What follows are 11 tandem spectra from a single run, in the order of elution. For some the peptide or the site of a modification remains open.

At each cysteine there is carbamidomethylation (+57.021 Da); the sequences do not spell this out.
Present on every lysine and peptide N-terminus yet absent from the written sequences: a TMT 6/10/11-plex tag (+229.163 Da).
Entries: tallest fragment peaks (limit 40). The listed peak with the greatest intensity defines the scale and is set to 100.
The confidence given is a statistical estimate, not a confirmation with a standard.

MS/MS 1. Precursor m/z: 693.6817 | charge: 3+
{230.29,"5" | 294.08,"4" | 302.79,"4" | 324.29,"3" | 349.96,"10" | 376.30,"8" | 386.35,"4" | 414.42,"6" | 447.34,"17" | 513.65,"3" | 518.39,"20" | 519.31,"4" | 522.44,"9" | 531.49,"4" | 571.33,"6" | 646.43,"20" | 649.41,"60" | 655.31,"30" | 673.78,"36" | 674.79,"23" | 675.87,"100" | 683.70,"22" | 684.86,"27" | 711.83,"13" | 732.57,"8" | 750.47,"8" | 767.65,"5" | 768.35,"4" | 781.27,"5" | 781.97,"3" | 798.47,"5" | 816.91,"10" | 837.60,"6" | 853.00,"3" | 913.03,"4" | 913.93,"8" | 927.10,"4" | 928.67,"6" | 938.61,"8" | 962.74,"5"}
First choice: RSRS[Phospho]ESETSTMAAK
Posterior probability: 0.55
Alternatives: RS[Phospho]RSESETSTMAAK, 0.40; RSRSES[Phospho]ETSTMAAK, 0.05
Too few site-determining ions to place the modification firmly.
Peak identities, taking the likeliest candidate:
349.96	b4-H3PO4++
376.30	y1
386.35	b1
414.42	b5-H3PO4++
447.34	y2
518.39	y3
519.31	y3 iso1
522.44	b7-H3PO4++
571.33	b7++
649.41	y4
750.47	y5
798.47	y13-H3PO4++
816.91	b12++
837.60	y6
938.61	y7

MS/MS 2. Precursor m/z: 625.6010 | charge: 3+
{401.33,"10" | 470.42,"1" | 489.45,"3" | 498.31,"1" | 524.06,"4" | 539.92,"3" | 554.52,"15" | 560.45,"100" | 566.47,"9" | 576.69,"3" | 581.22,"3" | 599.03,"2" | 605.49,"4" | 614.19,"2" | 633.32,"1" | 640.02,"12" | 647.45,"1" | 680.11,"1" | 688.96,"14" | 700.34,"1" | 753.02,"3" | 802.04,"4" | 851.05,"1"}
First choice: SGSSVSSRS[Phospho]YS[Phospho]PER
Posterior probability: 0.30
Alternatives: SGSSVS[Phospho]SRSYS[Phospho]PER, 0.20; SGSSVSS[Phospho]RSYS[Phospho]PER, 0.20; S[Phospho]GSSVSSRSYS[Phospho]PER, 0.05
Too few site-determining ions to place the modification firmly.
Peak identities, taking the likeliest candidate:
401.33	y3
489.45	b8++
524.06	b9-H3PO4++
605.49	b10-H3PO4++
633.32	y5-H3PO4
688.96	b11-H3PO4++
802.04	b13-H3PO4++

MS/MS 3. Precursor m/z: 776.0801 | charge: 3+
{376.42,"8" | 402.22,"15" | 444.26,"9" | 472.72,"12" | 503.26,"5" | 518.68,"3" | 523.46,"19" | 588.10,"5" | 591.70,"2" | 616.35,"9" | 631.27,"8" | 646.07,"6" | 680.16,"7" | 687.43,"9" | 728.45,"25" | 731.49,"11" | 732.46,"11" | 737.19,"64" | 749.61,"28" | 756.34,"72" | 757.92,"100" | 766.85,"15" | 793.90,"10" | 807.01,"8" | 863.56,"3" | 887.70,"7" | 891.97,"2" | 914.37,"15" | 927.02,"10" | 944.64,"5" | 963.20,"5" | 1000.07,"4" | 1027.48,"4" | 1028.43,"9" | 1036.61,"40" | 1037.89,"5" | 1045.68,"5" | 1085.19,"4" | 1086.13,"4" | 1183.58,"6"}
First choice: GDTLAS[Phospho]PNSETGPGKK
Posterior probability: 0.98
Alternatives: none in contention
Peak identities:
376.42	y1
402.22	b2
444.26	y4++
472.72	y5++
503.26	b3
523.46	y6++
588.10	y7++
616.35	b4
631.27	y8++
687.43	b5
737.19	y10++
756.34	b6-H3PO4
807.01	y12-H3PO4++
863.56	y13-H3PO4++
887.70	y4
914.37	y14-H3PO4++
927.02	b15-H3PO4++
944.64	y5
963.20	y14++
1045.68	y6
1183.58	b10-H3PO4

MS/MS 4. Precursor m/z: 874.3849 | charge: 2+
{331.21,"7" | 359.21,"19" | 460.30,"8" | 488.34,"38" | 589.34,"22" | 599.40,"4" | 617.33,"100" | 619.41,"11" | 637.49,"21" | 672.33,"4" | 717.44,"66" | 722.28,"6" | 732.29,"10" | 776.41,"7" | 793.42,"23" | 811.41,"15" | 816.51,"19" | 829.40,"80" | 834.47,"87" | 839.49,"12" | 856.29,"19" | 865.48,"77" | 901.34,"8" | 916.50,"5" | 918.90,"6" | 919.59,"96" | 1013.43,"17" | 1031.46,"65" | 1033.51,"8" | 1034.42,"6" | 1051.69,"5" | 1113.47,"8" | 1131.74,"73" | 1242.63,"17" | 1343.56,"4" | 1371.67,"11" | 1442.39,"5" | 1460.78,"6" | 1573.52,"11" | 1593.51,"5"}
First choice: EEEPDSDYS[Phospho]VIR
Posterior probability: 0.75
Alternatives: EEEPDSDY[Phospho]SVIR, 0.20
Too few site-determining ions to place the modification firmly.
Peak identities, taking the likeliest candidate:
331.21	a1
359.21	b1
460.30	a2
488.34	b2
589.34	a3
599.40	b3-H2O
617.33	b3
619.41	y5-H3PO4
717.44	y5
811.41	b5-H2O
829.40	b5
865.48	precursor-H2O++
901.34	y7-H2O
916.50	b6
919.59	y7
1013.43	b7-H2O
1031.46	b7
1033.51	y9-H3PO4
1113.47	y9-H2O
1131.74	y9
1242.63	y10-H2O
1343.56	b9-H2O
1371.67	y11-H2O
1460.78	b10
1573.52	b11

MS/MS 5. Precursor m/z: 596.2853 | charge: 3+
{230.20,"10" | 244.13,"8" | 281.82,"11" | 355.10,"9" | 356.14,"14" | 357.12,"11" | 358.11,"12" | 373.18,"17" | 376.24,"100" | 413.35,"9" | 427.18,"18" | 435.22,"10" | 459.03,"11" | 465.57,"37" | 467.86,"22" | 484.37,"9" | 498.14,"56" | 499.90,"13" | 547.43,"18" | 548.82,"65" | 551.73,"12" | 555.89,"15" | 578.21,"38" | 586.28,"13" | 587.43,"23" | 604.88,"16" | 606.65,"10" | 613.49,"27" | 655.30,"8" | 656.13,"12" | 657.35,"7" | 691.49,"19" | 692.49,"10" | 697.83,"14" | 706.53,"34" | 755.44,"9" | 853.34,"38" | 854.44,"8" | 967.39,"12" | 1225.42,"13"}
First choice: QDS[Phospho]NVNEEWK
Posterior probability: 0.99
Alternatives: none in contention
Peak identities:
281.82	y2++
358.11	b1
376.24	y1
427.18	b5++
435.22	b6-H3PO4++
467.86	y5++
484.37	b6++
499.90	b7-H3PO4++
548.82	b7++
613.49	b8++
691.49	y3
692.49	y3 iso1
706.53	b9++
755.44	b5-H3PO4
853.34	b5
854.44	b5 iso1
967.39	b6
1225.42	b8

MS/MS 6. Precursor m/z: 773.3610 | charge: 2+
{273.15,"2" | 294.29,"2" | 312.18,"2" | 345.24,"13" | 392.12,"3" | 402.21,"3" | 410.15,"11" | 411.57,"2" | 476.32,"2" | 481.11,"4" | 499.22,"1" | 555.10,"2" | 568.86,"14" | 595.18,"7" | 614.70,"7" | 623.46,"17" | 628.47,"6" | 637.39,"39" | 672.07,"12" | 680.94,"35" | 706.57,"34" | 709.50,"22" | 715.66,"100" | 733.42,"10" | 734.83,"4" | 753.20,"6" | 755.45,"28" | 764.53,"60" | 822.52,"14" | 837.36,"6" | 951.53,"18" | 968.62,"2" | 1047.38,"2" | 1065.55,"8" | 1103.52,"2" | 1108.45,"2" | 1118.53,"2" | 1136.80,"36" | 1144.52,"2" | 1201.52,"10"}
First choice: DGPPLLENAHSS[Phospho]
Posterior probability: 0.75
Alternatives: DGPPLLENAHS[Phospho]S, 0.20
Too few site-determining ions to place the modification firmly.
Peak identities, taking the likeliest candidate:
273.15	y2
312.18	y3-H3PO4
345.24	b1
392.12	y3-H2O
402.21	b2
410.15	y3
481.11	y4
499.22	b3
595.18	y5
637.39	b10++
672.07	b11-H2O++
680.94	b11++
709.50	b5
764.53	precursor-H2O++
822.52	b6
837.36	y7
951.53	b7
1065.55	b8
1103.52	y11-H3PO4
1118.53	b9-H2O
1136.80	b9
1144.52	y10
1201.52	y11

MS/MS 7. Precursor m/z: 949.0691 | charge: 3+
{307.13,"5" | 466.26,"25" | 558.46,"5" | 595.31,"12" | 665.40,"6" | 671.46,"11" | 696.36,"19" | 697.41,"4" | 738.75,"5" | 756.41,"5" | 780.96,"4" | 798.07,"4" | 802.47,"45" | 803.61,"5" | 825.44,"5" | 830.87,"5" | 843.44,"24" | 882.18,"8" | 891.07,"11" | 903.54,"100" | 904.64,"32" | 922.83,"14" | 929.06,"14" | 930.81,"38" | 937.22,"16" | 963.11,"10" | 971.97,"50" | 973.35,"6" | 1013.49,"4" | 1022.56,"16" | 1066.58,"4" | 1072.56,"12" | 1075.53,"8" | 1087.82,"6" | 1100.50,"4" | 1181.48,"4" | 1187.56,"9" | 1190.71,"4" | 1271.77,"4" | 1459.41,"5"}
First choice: VTQLMTPSDS[Phospho]CEDTQM[Oxidation]TEYQR
Posterior probability: 0.70
Alternatives: VTQLMTPS[Phospho]DSCEDTQM[Oxidation]TEYQR, 0.25
Too few site-determining ions to place the modification firmly.
Peak identities, taking the likeliest candidate:
466.26	y3
558.46	b3
595.31	y4
671.46	b4
696.36	y5
697.41	y5 iso1
738.75	y11++
756.41	b11-H2O++
780.96	b12-H3PO4++
802.47	b5
803.61	b5 iso1
825.44	y6-H2O
830.87	y13-H3PO4++
843.44	y6
903.54	b6
904.64	b6 iso1
922.83	y15-H3PO4++ or y14++
929.06	b14-H2O++
963.11	y15-H2O++
971.97	y15++
973.35	y16-H3PO4++
1013.49	y16-H2O++
1022.56	y16++
1066.58	b16-H2O++
1072.56	y8
1075.53	b16++
1181.48	b18-H2O++
1187.56	y9
1190.71	b18++
1271.77	b10-H3PO4

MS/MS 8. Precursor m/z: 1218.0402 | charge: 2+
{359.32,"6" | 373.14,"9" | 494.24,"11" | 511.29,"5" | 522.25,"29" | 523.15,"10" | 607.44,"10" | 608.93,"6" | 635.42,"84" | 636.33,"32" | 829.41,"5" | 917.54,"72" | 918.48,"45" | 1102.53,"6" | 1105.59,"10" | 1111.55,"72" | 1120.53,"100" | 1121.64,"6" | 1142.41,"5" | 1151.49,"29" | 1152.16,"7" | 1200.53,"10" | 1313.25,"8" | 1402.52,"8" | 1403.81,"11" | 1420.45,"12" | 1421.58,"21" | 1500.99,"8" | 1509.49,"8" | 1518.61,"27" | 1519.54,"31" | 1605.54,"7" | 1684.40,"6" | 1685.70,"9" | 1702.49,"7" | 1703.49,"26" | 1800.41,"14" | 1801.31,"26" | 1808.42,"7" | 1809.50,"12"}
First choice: EYIPGQPPLS[Phospho]QSSDSS[Phospho]PTR
Posterior probability: 0.40
Alternatives: EYIPGQPPLSQS[Phospho]SDSS[Phospho]PTR, 0.15; EYIPGQPPLS[Phospho]QSSDS[Phospho]SPTR, 0.10; EYIPGQPPLSQSS[Phospho]DSS[Phospho]PTR, 0.10
Too few site-determining ions to place the modification firmly.
Peak identities, taking the likeliest candidate:
359.32	b1
373.14	y3
494.24	a2
522.25	b2
523.15	b2 iso1
607.44	a3
635.42	b3
636.33	b3 iso1
829.41	y7
917.54	b6
918.48	b6 iso1
1111.55	b8
1420.45	y13-H3PO4
1421.58	y12
1518.61	y13
1519.54	b11
1605.54	y15-H3PO4
1685.70	y15-H2O
1702.49	y16-H3PO4
1703.49	y15
1800.41	y16

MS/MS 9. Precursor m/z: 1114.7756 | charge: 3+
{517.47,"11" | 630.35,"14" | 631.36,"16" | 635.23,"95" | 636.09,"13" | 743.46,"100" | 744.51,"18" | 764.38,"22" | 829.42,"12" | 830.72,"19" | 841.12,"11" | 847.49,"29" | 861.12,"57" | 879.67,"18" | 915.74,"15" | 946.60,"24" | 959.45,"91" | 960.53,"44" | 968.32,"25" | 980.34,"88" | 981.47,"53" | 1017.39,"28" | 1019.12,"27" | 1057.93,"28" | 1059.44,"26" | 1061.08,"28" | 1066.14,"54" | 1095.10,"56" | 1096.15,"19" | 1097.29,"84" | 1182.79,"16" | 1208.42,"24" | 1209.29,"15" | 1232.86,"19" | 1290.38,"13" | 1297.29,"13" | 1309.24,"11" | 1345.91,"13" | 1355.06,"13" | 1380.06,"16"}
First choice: TGEILSESS[Phospho]M[Oxidation]ENDDEATEVTDEPM[Oxidation]EQD
Posterior probability: 0.45
Alternatives: TGEILSES[Phospho]SM[Oxidation]ENDDEATEVTDEPM[Oxidation]EQD, 0.40
Too few site-determining ions to place the modification firmly.
Peak identities, taking the likeliest candidate:
517.47	b3
630.35	b4
635.23	y5
636.09	y5 iso1
743.46	b5
744.51	b5 iso1
764.38	y6
959.45	b7
960.53	b7 iso1
968.32	b16-H3PO4++
980.34	y8
981.47	y8 iso1
1017.39	b16++
1019.12	b17-H3PO4++
1208.42	y10
1209.29	y10 iso1
1232.86	b20++
1290.38	b21++

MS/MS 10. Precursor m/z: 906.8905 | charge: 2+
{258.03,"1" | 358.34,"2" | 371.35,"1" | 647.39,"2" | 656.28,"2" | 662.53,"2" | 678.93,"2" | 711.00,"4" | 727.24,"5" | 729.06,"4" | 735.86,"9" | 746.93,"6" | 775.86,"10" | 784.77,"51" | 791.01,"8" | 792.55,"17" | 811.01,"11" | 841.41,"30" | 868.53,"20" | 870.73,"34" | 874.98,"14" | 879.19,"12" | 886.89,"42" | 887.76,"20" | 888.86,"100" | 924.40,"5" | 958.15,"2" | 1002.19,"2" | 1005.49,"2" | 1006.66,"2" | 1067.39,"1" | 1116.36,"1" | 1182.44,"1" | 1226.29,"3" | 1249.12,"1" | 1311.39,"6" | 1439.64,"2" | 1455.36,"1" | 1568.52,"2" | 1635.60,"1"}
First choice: QGPSGS[Phospho]EDDEQELL
Posterior probability: 0.85
Alternatives: QGPS[Phospho]GSEDDEQELL, 0.05
Too few site-determining ions to place the modification firmly.
Peak identities, taking the likeliest candidate:
358.34	b1
924.40	a7
1067.39	b8
1116.36	y10-H3PO4
1182.44	b9
1311.39	b10
1439.64	b11
1568.52	b12

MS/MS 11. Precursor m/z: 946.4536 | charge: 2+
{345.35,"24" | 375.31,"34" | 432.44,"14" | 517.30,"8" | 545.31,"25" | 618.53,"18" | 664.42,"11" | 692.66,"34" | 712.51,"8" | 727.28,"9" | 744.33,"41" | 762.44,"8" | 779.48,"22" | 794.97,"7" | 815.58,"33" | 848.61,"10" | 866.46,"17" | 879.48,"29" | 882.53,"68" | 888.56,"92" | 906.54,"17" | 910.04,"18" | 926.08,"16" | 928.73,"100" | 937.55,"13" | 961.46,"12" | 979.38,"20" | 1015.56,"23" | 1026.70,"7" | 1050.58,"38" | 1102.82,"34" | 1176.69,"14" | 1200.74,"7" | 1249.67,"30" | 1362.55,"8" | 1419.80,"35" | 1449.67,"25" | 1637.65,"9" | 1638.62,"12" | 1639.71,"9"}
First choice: DSLFSSLAGS[Phospho]QDLSR
Posterior probability: 0.98
Alternatives: none in contention
Peak identities:
345.35	b1
375.31	y3
432.44	b2
517.30	a3
545.31	b3
618.53	y5
664.42	a4
692.66	b4
744.33	y7-H3PO4
762.44	b5-NH3
779.48	b5
815.58	y8-H3PO4
848.61	b6-H2O
866.46	b6
928.73	y9-H3PO4
937.55	precursor-H2O++
961.46	b7-H2O
979.38	b7
1015.56	y10-H3PO4
1026.70	y9
1050.58	b8
1102.82	y11-H3PO4
1176.69	b10-H3PO4
1200.74	y11
1249.67	y12-H3PO4
1362.55	y13-H3PO4
1419.80	b12-H3PO4
1449.67	y14-H3PO4

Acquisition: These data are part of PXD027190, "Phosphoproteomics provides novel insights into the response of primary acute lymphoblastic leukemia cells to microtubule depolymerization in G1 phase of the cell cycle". The sample was obtained from Homo sapiens. RIPA lysis, FASP trypsin/LysC digestion, TMT10-plex labelling, TiO2 and Fe-NTA phosphopeptide enrichment, basic pH RP fractionation into 18 super-fractions, nanoLC C18, Orbitrap Fusion Lumos SPS-MS3. The peptides come from proteins digested with trypsin. Source instrument: Orbitrap Fusion Lumos. MS2 resolution: low (0.5 m/z tolerance).